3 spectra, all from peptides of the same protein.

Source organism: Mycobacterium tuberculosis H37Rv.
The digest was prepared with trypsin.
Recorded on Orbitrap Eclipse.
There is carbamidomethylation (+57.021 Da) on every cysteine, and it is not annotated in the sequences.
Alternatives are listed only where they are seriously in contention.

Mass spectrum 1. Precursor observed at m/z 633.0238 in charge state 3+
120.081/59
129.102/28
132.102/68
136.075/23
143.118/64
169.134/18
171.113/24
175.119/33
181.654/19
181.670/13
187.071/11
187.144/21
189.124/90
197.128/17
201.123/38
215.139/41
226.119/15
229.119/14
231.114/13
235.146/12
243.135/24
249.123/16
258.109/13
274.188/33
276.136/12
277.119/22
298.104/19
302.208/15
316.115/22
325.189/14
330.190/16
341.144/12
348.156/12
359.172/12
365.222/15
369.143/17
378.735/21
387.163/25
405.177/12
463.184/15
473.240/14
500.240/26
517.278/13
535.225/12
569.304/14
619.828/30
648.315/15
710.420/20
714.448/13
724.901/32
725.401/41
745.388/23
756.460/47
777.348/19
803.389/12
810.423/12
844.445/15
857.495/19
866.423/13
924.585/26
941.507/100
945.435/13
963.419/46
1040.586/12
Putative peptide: TLGKPVNFVPVIDQDVR
Est. probability: 0.99
Annotated peaks: 175.119 [y1+], 274.188 [y2+], 517.278 [y4+], 745.388 [y6+], 844.445 [y7+], 941.507 [y8+], 1040.586 [y9+], 215.139 [b2+], 710.420 [b7+], 857.495 [b8+], 500.240 [y4-NH3+], 197.128 [b2-H2O+], 187.144 [a2+], 120.081 [Imm-F]

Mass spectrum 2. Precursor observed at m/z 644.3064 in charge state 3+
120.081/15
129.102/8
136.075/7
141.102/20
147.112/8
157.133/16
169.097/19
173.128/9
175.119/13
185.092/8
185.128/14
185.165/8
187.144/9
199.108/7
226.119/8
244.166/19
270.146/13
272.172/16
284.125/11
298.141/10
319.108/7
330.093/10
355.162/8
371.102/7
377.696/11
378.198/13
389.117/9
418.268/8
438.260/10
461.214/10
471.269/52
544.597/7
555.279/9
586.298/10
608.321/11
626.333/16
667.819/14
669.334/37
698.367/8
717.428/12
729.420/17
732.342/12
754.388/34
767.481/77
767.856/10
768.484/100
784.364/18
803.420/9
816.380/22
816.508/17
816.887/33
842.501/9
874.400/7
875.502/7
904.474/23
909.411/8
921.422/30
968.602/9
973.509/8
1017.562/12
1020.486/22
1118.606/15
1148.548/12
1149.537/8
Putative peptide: IADPAEWQVHDGPENPR
Est. probability: 0.99
Annotated peaks: 175.119 [y1+], 272.172 [y2+], 669.334 [y6+], 784.364 [y7+], 921.422 [y8+], 461.214 [y8++], 1020.486 [y9+], 1148.548 [y10+], 667.819 [y11++], 732.342 [y12++], 767.856 [y13++], 816.380 [y14++], 909.411 [y16++], 185.128 [b2+], 298.141 [y5-NH3++], 157.133 [a2+], 284.125 [int. ADP], 355.162 [int. ADPA], 816.887 [y14++ isotope]

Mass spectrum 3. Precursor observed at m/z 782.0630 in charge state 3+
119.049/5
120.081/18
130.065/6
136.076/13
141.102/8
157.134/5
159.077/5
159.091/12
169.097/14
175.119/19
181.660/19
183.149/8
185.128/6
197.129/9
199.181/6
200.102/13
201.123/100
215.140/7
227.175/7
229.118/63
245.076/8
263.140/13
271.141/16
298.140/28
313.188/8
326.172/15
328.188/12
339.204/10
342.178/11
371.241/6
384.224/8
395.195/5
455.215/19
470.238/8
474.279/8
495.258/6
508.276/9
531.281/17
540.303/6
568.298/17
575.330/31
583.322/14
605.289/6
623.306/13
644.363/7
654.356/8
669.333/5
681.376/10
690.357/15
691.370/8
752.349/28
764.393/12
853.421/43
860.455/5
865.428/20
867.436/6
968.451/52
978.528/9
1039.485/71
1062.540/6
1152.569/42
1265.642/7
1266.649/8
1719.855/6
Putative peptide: DLVPAEPLDEILADYDTWLR
Est. probability: 0.99
Annotated peaks: 175.119 [y1+], 474.279 [y3+], 575.330 [y4+], 690.357 [y5+], 853.421 [y6+], 968.451 [y7+], 1039.485 [y8+], 1152.569 [y9+], 1265.642 [y10+], 1719.855 [y14+], 229.118 [b2+], 328.188 [b3+], 201.123 [a2+], 141.102 [int. PA-CO], 157.134 [int. LA-CO], 169.097 [int. PA], 185.128 [int. LA], 197.129 [int. VP], 199.181 [int. IL-CO], 227.175 [int. IL], 245.076 [int. DE], 298.140 [int. PAE], 326.172 [int. PLD], 395.195 [int. PAEP], 455.215 [int. EPLD], 508.276 [int. PAEPL], 568.298 [int. PLDEI], 623.306 [int. PAEPLD], 136.076 [Imm-Y], 159.091 [Imm-W], 1266.649 [y10+ isotope]

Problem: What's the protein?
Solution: Probable fatty acid synthase Fas (Fatty acid synthetase) (fas, P95029).